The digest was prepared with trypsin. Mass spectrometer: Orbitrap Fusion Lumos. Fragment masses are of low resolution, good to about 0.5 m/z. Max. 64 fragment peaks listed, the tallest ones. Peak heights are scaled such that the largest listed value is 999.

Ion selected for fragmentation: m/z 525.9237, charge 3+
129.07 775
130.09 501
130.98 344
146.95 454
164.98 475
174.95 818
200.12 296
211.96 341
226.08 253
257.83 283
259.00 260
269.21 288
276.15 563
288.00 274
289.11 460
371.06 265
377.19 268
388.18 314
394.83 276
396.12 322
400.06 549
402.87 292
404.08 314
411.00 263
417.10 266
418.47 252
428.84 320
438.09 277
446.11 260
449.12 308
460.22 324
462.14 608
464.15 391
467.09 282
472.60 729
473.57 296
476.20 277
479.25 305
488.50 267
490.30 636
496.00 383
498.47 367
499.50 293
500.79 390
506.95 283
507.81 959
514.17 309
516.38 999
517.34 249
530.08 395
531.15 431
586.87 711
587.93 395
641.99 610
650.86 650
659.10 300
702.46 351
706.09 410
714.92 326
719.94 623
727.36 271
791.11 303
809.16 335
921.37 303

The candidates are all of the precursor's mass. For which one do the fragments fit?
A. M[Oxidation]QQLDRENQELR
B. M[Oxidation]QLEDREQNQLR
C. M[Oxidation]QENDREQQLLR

Option A, M[Oxidation]QQLDRENQELR.

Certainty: firm
Peak assignments:
174.95  y1+
288.00  y2+
417.10  y3+
659.10  y5+
586.87  y9++
650.86  y10++
714.92  y11++
276.15  b2+
404.08  b3+
516.38  b8++
394.83  y6++ or b6++